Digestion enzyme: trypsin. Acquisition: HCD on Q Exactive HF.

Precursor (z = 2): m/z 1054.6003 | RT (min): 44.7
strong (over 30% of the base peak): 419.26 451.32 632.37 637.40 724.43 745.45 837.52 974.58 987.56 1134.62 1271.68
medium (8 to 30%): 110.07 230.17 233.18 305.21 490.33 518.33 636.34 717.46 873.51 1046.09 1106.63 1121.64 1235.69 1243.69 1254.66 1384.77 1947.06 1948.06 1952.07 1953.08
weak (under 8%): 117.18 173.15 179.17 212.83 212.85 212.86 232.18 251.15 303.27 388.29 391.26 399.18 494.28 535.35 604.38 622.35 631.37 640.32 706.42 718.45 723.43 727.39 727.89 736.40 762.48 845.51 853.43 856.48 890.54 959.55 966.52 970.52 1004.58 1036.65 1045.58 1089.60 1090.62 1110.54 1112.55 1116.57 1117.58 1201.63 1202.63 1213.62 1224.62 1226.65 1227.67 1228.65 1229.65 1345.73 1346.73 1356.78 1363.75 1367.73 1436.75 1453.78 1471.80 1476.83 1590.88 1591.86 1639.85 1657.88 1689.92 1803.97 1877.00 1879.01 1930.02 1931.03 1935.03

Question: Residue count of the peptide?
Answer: It contains 12 residues.

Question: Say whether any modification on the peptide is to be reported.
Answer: Yes, it bears a TMTpro tag on the N-terminus and a TMTpro tag on K12.

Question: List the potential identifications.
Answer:
- (+304.21)-NVNIQNFHISWK(+304.21) (confident)

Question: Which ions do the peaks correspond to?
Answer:
- y3, 724.43
- y1, 451.32
- b3, 632.37
- b1, 419.26
- b8, 1271.68
- b7, 1134.62
- b4, 745.45
- y4, 837.52
- y2, 637.40
- y5, 974.58
- b6, 987.56
- b5, 873.51
- b2, 518.33
- b9, 1384.77
- cleaved tag, 305.21
- prec-NH3²⁺, 1046.09
- a4, 717.46
- a2, 490.33
- a8, 1243.69
- y6, 1121.64
- Imm-H, 110.07
- y7, 1235.69
- a7, 1106.63
- b8²⁺, 636.34
- b8-NH3, 1254.66
- b10, 1471.80
- y8, 1363.75
- a1, 391.26
- y10, 1590.88
- y8-NH3, 1346.73
- a3, 604.38
- y9, 1476.83
- y3-H2O, 706.42
- b10²⁺, 736.40
- a6, 959.55
- b10-H2O, 1453.78
- b6-NH3, 970.52
- b10-NH3²⁺, 727.89
- b5-NH3, 856.48
- b10-H2O²⁺, 727.39
- y8-H2O, 1345.73
- internal HI, 251.15
- b9-NH3, 1367.73
- internal NFH, 399.18
- b11, 1657.88

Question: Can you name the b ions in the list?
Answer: b1, b2, b3, b4, b5, b6, b7, b8, b9, b10 and b11.

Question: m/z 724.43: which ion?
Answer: For m/z 724.43, the assignment is y3: the last 3 residues (SWK), charge 1+.

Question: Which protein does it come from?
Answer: Alpha-actinin-1 (ACTN1, P12814), residues 163 to 174.